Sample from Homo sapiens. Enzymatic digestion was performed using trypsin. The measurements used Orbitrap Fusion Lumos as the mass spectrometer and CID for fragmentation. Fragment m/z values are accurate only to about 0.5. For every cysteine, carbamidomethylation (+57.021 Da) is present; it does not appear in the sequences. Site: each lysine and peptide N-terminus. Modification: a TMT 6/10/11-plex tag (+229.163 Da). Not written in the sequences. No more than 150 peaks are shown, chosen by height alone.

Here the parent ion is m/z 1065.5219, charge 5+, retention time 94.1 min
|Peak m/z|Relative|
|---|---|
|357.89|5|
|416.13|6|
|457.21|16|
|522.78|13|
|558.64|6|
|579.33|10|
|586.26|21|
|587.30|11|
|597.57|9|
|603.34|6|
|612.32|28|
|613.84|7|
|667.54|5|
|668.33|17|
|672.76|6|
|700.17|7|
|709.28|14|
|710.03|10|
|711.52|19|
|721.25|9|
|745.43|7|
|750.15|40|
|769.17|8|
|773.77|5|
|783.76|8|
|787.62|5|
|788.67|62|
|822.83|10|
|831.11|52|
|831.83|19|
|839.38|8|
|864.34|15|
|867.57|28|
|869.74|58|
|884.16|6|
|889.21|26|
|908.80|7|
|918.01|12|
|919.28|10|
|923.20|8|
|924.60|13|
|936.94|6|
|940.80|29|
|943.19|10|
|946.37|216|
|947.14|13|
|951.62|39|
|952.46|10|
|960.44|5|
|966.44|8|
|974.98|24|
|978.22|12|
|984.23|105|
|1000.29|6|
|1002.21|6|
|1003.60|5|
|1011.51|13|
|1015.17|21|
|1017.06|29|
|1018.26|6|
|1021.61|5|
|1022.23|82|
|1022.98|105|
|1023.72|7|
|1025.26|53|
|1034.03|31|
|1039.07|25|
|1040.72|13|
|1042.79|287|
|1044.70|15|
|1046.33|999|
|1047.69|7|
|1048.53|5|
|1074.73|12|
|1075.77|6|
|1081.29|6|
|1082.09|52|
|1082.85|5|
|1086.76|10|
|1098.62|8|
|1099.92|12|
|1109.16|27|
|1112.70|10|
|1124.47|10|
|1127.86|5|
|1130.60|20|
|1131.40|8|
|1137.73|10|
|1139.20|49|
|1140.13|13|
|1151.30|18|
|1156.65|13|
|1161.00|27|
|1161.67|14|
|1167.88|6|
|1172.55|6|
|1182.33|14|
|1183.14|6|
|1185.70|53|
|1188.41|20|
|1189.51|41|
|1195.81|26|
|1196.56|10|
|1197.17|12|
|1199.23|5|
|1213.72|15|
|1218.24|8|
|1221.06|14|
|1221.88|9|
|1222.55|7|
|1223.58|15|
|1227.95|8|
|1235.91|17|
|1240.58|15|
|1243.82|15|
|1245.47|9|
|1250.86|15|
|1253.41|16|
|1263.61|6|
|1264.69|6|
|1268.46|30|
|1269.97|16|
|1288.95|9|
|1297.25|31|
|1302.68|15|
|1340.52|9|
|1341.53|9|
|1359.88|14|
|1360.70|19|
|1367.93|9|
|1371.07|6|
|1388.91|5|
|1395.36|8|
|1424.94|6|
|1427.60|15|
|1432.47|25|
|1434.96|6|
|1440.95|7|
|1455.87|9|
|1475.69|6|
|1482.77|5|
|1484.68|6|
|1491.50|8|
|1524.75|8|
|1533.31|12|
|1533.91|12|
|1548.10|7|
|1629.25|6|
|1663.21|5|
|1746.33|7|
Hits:
#1 QVEPPAKKPATPAEDDEDDDIDLFGS(ph)DNEEEDKEAAQLR | 75%
#2 QVEPPAKKPAT(ph)PAEDDEDDDIDLFGSDNEEEDKEAAQLR | 10%
Source protein: Elongation factor 1-delta (EEF1D, P29692)
Neutral mass: 5322.573 Da
Peaks accounted for for the first candidate: precursor-98(5+) 1046.33 | b20(3+) 946.37 | b21(3+) 984.23 | b22(3+) 1022.23 | y16-98(2+) 1025.26 | y12(2+) 831.11 | y18-98(2+) 1139.20 | b27-98(3+) 1189.51 | y15-98(2+) 951.62 | b10(2+) 867.57 | b24(3+) 1109.16 | y19-98(2+) 1195.81 | b3 586.26